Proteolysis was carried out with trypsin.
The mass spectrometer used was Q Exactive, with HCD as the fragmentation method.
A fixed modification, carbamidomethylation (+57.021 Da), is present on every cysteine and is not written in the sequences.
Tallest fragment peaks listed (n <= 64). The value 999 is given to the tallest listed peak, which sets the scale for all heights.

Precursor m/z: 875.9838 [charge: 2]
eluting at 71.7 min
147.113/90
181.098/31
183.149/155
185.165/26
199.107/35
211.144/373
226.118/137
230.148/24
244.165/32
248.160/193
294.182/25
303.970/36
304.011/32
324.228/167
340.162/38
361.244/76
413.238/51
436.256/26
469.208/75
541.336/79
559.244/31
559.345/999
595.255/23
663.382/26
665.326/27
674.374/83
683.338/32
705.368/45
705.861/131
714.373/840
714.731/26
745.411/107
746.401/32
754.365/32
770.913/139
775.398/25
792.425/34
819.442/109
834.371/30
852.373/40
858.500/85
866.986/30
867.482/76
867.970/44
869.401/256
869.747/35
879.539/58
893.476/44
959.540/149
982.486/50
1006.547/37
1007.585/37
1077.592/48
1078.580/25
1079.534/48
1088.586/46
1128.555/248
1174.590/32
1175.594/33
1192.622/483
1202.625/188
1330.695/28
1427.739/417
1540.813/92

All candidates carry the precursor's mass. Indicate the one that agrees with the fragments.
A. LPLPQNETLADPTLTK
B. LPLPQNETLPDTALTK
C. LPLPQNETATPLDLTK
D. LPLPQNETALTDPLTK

A.

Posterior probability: 0.99
Peaks accounted for:
y5: 559.35
y13++: 714.37
b11: 1192.62
y13: 1427.74
b2: 211.14
y2: 248.16
y11: 1202.63
b3: 324.23
a2: 183.15
y9: 959.54
y14++: 770.91
internal-PQ: 226.12
y13-NH3++: 705.86
y15++: 819.44
y7: 745.41
y14: 1540.81
y1: 147.11
y8: 858.50
y6: 674.37
y5-H2O: 541.34
y3: 361.24
internal-PQNE: 469.21
internal-PTLT: 413.24
b10: 1077.59
y10: 1088.59
y13-H2O++: 705.37
b8: 893.48
internal-PQN: 340.16
b9: 1006.55
internal-PT: 199.11
b7: 792.43
b11-NH3: 1175.59
internal-PQNETL: 683.34
internal-PT-H2O: 181.10
prec-H2O++: 866.99
y12: 1330.70
internal-PLPQ: 436.26
b6: 663.38
b7-NH3: 775.40
y2-H2O: 230.15